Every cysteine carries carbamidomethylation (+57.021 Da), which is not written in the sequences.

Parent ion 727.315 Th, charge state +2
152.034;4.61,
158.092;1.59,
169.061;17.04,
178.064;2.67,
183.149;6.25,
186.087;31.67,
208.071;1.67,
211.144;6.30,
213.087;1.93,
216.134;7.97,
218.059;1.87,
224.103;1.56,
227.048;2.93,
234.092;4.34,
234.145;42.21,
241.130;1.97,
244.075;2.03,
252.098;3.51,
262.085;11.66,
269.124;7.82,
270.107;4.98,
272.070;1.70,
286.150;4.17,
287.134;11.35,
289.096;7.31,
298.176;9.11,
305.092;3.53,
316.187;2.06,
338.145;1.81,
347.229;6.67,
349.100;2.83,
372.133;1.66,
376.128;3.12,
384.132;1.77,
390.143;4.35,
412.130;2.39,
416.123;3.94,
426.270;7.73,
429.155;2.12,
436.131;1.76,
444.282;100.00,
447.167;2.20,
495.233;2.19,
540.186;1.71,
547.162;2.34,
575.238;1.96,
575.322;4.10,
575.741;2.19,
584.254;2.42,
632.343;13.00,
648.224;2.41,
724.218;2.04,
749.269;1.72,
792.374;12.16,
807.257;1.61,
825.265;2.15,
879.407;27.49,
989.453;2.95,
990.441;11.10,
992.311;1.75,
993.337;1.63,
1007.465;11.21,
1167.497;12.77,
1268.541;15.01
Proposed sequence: GQTCQSCGMPLSK
Certainty: 99%
Alternatives: none in contention
Modified residues: only the fixed ones
Explained intensity: 88%
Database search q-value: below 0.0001
Species: Ruegeria pomeroyi
Neutral mass: 1452.615 Da
Fragment matches: 158.09 = a2, 169.06 = b2-NH3, 183.15 = internal PL-CO, 186.09 = b2, 211.14 = internal PL, 216.13 = y2-H2O, 218.06 = internal CG, 234.09 = internal TC-CO, 234.15 = y2, 244.08 = internal TC-H2O, 262.09 = internal TC, 269.12 = b3-H2O, 270.11 = b3-NH3, 287.13 = b3, 289.10 = internal CQ, 298.18 = internal PLS, 305.09 = internal SCG, 347.23 = y3, 349.10 = internal CGM, 372.13 = internal QTC-H2O, 376.13 = internal CQS, 390.14 = internal QTC, 426.27 = y4-H2O, 429.16 = b4-H2O, 436.13 = internal SCGM, 444.28 = y4, 447.17 = b4, 495.23 = y9-H2O++, 575.32 = y5, 575.74 = y10-NH3++, 584.25 = y10++, 632.34 = y6, 792.37 = y7, 879.41 = y8, 989.45 = y9-H2O, 990.44 = y9-NH3, 1007.47 = y9, 1167.50 = y10, 1268.54 = y11

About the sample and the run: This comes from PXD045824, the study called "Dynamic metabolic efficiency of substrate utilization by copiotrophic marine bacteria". Species in the dataset: Alteromonas macleodii and Ruegeria pomeroyi DSS-3. Conditions of this sample: strain: DSS-3; material: cells; medium: acetate. Protease for the digest: trypsin. Run on Orbitrap Fusion.